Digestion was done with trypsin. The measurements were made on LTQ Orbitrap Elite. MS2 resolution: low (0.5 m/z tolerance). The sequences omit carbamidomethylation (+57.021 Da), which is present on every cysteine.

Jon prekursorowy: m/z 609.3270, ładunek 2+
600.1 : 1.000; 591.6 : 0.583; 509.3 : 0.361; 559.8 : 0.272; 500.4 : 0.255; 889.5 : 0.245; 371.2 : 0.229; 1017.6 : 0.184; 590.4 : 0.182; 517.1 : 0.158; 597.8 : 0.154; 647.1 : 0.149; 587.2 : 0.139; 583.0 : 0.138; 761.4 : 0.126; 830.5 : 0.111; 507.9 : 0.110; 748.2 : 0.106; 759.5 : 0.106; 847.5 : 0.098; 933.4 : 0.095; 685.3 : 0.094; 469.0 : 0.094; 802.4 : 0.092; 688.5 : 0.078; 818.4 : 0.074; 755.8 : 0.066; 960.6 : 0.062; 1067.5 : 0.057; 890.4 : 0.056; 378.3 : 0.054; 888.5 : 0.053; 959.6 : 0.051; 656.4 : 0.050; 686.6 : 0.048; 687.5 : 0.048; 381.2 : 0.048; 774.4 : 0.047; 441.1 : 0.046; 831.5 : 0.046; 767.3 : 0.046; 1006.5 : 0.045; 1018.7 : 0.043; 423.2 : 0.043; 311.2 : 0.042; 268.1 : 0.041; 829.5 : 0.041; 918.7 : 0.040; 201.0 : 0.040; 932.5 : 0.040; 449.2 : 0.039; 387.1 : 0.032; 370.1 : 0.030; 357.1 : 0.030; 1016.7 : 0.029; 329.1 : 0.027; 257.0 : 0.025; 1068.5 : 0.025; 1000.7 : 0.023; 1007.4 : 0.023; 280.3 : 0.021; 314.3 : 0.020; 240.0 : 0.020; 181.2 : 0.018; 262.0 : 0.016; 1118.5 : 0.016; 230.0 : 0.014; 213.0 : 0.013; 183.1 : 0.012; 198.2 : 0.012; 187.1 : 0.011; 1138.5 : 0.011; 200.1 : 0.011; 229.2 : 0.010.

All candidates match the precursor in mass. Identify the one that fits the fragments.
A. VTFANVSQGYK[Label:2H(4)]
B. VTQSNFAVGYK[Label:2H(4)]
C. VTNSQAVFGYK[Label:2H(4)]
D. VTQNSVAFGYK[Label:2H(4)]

B.

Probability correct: 0.99
Peak annotations:
183.1: b2-H2O
201.0: b2
311.2: b3-H2O
314.3: y2
329.1: b3
371.2: y3
500.4: y9-H2O++
509.3: y9++
559.8: y10++
600.1: precursor-H2O++
688.5: y6
802.4: y7
829.5: b8-H2O
830.5: b8-NH3
831.5: b8-NH3 isotope
847.5: b8
889.5: y8
890.4: y8 isotope
1017.6: y9
1018.7: y9 isotope
1067.5: b10
1068.5: b10 isotope